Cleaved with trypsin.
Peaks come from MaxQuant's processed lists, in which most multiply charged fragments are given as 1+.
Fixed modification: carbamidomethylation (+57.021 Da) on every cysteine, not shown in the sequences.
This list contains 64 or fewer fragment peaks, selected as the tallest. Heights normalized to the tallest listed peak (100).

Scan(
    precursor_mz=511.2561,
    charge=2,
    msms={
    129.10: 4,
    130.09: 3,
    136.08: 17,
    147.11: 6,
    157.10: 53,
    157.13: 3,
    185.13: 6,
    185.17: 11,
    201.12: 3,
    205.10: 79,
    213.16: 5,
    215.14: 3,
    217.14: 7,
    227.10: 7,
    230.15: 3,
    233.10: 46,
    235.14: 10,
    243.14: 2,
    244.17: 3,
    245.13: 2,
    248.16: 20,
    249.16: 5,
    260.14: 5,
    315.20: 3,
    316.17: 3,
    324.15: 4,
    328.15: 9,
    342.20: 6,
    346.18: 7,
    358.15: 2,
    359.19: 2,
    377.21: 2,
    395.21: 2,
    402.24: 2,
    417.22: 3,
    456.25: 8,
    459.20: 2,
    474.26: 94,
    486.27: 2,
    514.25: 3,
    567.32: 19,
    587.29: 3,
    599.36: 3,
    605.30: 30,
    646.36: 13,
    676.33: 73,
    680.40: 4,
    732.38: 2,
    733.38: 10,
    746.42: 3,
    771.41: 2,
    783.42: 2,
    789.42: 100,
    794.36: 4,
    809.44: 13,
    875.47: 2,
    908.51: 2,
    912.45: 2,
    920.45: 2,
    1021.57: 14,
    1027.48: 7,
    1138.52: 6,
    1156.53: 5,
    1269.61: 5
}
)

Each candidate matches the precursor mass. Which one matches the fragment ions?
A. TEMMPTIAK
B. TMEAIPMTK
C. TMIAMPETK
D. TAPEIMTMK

Option C. A count of matched b and y ions gives 2 for A, 6 for B, 12 for C and 2 for D.

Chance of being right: 99%
Fragment assignments: 129.10 is y1-H2O, 130.09 is y1-NH3, 147.11 is y1, 157.13 is int. IA-CO, 185.13 is int. IA, 205.10 is a2, 217.14 is int. MI-CO, 227.10 is int. PE, 230.15 is y2-H2O, 233.10 is b2, 245.13 is int. MI, 248.16 is y2, 316.17 is int. MIA, 328.15 is int. PET, 346.18 is b3, 358.15 is int. MPE, 359.19 is y3-H2O, 377.21 is y3, 395.21 is y7(2+), 417.22 is b4, 456.25 is y4-H2O, 474.26 is y4, 587.29 is y5-H2O, 605.30 is y5, 676.33 is y6, 771.41 is y7-H2O, 789.42 is y7, 920.45 is y8